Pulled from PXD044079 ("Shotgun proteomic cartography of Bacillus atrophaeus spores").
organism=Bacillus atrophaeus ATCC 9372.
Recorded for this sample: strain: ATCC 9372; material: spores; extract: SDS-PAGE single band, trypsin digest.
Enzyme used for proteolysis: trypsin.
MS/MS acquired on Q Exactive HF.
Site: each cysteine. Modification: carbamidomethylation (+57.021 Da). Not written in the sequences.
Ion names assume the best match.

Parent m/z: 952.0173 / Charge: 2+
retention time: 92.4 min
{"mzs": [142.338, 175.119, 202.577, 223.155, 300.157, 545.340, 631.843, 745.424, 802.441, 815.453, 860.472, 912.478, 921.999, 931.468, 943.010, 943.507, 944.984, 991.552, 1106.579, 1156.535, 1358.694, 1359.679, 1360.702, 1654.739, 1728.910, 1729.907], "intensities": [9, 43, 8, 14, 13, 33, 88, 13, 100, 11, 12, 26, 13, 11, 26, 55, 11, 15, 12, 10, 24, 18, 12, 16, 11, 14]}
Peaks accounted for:
802.44	y13^2
631.84	y10^2
943.51	prec-17^2
175.12	y1
545.34	y4
943.01	prec-18^2
912.48	b8
1358.69	b12
1359.68	y11-18
991.55	y8
1729.91	b15 iso1
745.42	y6
300.16	b3
1360.70	y11-17
1106.58	y9
1728.91	b15
Peptide call: IADLLDRDVFAEKLER
ID confidence: 0.90
Modifications: none
Formula: C84H139N23O27
Mass error: -0.5 ppm
Explained intensity: 81%
Cleavages seen: 7 of 15
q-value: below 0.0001
From protein: Adenylosuccinate synthetase (purA, A0ABM5M3I2)
Location: 147-162
Observed mass: 1902.020 Da
Order not shown by the fragments: I1-D3, L4-D6, V9-F10, A11-E12, K13-E15